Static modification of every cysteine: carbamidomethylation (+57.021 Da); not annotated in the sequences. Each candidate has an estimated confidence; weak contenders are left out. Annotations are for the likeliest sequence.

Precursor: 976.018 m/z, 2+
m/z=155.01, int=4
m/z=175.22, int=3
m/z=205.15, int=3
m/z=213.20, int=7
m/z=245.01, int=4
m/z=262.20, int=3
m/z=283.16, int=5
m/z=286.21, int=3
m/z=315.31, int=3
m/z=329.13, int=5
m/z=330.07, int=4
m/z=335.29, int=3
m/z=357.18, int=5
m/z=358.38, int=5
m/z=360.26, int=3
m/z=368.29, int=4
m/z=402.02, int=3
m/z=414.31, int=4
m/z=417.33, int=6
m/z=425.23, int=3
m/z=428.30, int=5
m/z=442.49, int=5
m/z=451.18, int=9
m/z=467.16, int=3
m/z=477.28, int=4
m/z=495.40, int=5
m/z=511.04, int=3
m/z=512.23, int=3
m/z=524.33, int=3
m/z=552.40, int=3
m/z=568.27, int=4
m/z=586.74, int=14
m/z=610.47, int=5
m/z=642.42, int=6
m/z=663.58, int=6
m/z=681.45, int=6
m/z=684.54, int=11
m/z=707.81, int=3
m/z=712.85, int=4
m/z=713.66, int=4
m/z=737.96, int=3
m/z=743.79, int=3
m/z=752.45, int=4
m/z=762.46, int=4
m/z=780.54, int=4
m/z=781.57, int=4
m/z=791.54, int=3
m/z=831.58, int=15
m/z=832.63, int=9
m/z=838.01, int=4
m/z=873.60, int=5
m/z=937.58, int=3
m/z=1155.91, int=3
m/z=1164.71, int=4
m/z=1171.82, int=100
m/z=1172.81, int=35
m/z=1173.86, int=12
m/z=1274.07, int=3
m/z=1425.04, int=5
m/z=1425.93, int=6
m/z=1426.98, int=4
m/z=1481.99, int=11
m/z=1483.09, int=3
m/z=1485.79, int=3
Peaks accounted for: 1171.82 y10+, 1172.81 y10+ iso1, 831.58 y7+, 586.74 y10++, 1481.99 y14+, 684.54 y6+, 832.63 y7+ iso1, 213.20 b2+, 681.45 b8+, 417.33 y3+, 663.58 b8-H2O+, 442.49 a5+, 762.46 b9-H2O+, 780.54 b9+, 175.22 y1+, 286.21 y2-H2O+, 1483.09 y14+ iso1
Hits: {"IVADAGPGVPQDFPAVLER": "99%"}
Molecular formula: C88H139N23O27
Share of listed intensity explained: 56%
Bonds covered: 8 of 18
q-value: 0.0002
Protein's organism: Deinococcus radiodurans

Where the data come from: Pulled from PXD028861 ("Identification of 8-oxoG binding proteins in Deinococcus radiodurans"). The sample was prepared from Deinococcus radiodurans R1 = ATCC 13939 = DSM 20539. The sample: strain: R1 (ATCC 13939); material: whole-cell lysate; genotype: wild type; treatment: 8-oxoG-modified RNA bait; medium: TGY; time: harvested at OD600 0.8; extract: RNA affinity pull-down eluate. Digested with trypsin. The fragments were produced by HCD. Expect fragment mass errors of up to 0.5 m/z.